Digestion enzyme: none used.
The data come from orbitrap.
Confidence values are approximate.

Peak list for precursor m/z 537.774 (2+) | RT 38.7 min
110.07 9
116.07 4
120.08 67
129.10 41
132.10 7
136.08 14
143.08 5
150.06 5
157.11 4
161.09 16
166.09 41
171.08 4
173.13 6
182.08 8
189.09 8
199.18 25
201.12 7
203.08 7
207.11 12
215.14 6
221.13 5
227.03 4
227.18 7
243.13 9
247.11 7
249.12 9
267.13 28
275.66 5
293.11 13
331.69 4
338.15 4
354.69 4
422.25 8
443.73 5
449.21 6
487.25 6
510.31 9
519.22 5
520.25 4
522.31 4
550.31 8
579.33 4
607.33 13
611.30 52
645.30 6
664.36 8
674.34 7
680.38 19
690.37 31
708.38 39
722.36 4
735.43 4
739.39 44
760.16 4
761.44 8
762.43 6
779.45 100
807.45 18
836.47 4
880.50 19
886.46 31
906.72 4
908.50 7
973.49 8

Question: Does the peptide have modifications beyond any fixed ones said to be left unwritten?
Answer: Negative.

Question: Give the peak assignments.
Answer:
150.06 → y1
611.30 → y5
739.39 → y6
886.46 → y7
443.73 → y7(2+)
973.49 → y8
487.25 → y8(2+)
189.09 → b2
722.36 → y6-NH3
171.08 → b2-H2O
161.09 → a2
120.08 → immonium F

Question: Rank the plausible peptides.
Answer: TSFKGRTFM (almost certain)
Probable second peptide in the scan: RPPAQGTVTF, 2+, precursor 537.29. Ions: y1 166.09, y2 267.13, b4 422.25, b5 550.31, b6 607.33, b7 708.38, b8 807.45, b9 908.50